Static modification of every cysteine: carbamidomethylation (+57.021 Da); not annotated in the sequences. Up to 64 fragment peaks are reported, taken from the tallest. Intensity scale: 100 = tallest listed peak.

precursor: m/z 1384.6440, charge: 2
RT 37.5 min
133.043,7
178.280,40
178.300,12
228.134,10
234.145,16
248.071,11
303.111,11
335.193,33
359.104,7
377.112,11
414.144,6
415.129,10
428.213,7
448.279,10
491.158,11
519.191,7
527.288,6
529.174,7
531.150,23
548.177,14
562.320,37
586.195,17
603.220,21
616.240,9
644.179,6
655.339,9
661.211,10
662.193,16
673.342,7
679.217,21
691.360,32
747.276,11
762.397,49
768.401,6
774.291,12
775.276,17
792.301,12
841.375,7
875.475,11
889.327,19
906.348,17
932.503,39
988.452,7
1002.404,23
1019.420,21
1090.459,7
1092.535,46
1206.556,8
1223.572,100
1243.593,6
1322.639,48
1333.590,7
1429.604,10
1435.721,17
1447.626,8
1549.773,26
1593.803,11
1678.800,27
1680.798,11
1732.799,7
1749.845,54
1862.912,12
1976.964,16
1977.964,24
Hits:
1. CSENGMINIAENLVMCGLAENLTSK (0.99)
Calculated monoisotopic mass: 2767.2649 Da
Precursor error: +3.1 ppm
Explained intensity: 80%
Bond coverage: 22 of 24
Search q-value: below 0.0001
Neutral mass: 2767.273 Da
Order not shown by the fragments: C1-S2, S24-K25
Assignments:
133.043,7 a1+
178.280,40 ?
178.300,12 ?
228.134,10 internal IN
234.145,16 y2+
248.071,11 b2+
303.111,11 internal NGM
335.193,33 y3+
359.104,7 b3-H2O+
377.112,11 b3+
414.144,6 ?
415.129,10 ?
428.213,7 internal NIAE
448.279,10 y4+
491.158,11 b4+
519.191,7 ?
527.288,6 ?
529.174,7 ?
531.150,23 b5-NH3+
548.177,14 b5+
562.320,37 y5+
586.195,17 ?
603.220,21 ?
616.240,9 ?
644.179,6 ?
655.339,9 ?
661.211,10 b6-H2O+
662.193,16 b6-NH3+
673.342,7 y6-H2O+
679.217,21 b6+
691.360,32 y6+
747.276,11 ?
762.397,49 y7+
768.401,6 ?
774.291,12 b7-H2O+
775.276,17 b7-NH3+
792.301,12 b7+
841.375,7 ?
875.475,11 y8+
889.327,19 b8-NH3+
906.348,17 b8+
932.503,39 y9+
988.452,7 ?
1002.404,23 b9-NH3+
1019.420,21 b9+
1090.459,7 b10+
1092.535,46 y10+
1206.556,8 y11-NH3+
1223.572,100 y11+
1243.593,6 ?
1322.639,48 y12+
1333.590,7 ?
1429.604,10 b13-NH3+
1435.721,17 y13+
1447.626,8 ?
1549.773,26 y14+
1593.803,11 ?
1678.800,27 y15+
1680.798,11 ?
1732.799,7 y16-NH3+
1749.845,54 y16+
1862.912,12 y17+
1976.964,16 y18+
1977.964,24 y18+ iso1

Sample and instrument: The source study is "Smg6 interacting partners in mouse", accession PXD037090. The sample under study is from Mus musculus. The study asks how the NMD endonuclease SMG6 acts in male germ cells and whether it links to the chromatoid body and the piRNA pathway. Testis lysates from adult mice were immunoprecipitated with anti-SMG6, anti-SMG7 or rabbit IgG control, and the bound proteins were identified by mass spectrometry. Sample details: material: chromatoid body from testis; genotype: control (Smg6 floxed, Ngn3-Cre negative); extract: DDX4 immunoprecipitation (chromatoid body isolation). Protease for the digest: trypsin. Precursors were fragmented using HCD; instrument: LTQ Orbitrap Elite.